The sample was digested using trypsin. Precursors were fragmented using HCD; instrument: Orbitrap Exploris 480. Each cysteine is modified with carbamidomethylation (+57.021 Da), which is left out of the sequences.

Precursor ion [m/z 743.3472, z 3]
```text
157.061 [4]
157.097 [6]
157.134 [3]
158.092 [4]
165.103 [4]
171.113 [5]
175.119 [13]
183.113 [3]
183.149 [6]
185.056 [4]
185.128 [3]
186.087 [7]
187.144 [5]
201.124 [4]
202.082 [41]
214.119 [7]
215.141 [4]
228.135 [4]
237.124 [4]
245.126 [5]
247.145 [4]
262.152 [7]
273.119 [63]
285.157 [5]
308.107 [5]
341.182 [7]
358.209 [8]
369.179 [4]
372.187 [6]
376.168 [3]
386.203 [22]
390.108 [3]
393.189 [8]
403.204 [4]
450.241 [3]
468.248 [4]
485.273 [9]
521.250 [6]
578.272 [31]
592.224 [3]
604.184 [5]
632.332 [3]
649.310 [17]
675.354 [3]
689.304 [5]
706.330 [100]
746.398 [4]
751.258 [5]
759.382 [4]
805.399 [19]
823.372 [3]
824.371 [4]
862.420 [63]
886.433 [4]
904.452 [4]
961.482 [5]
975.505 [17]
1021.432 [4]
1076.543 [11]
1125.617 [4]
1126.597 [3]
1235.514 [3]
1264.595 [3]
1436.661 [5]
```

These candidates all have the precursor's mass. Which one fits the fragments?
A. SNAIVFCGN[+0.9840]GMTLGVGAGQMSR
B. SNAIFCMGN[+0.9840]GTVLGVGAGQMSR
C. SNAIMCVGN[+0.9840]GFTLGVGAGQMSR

Which one? A, SNAIVFCGN[+0.9840]GMTLGVGAGQMSR. Matches among the b and y ions: 19 for A, 14 for B and 15 for C.

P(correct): 0.95
Peaks accounted for: {"internal GV": 157.097, "internal AI-CO": 157.134, "y1-NH3": 158.092, "internal LG": 171.113, "y1": 175.119, "b2-NH3": 185.056, "internal AI": 185.128, "internal NA": 186.087, "internal TL-CO": 187.144, "b2": 202.082, "internal GVG": 214.119, "internal TL": 215.141, "internal VGA": 228.135, "a3": 245.126, "internal VF": 247.145, "y2": 262.152, "b3": 273.119, "internal GVGA": 285.157, "internal FC": 308.107, "a4": 358.209, "b4-NH3": 369.179, "y3-NH3": 376.168, "b4": 386.203, "internal CGN[+0.9840]G": 390.108, "y3": 393.189, "y8++": 403.204, "b5-NH3": 468.248, "b5": 485.273, "y4": 521.250, "y5": 578.272, "b6": 632.332, "y6": 649.310, "y7-NH3": 689.304, "y7": 706.330, "y8": 805.399, "y9": 862.420, "y10": 975.505, "b10": 1021.432, "y11": 1076.543, "b12-H2O": 1235.514, "y15": 1436.661}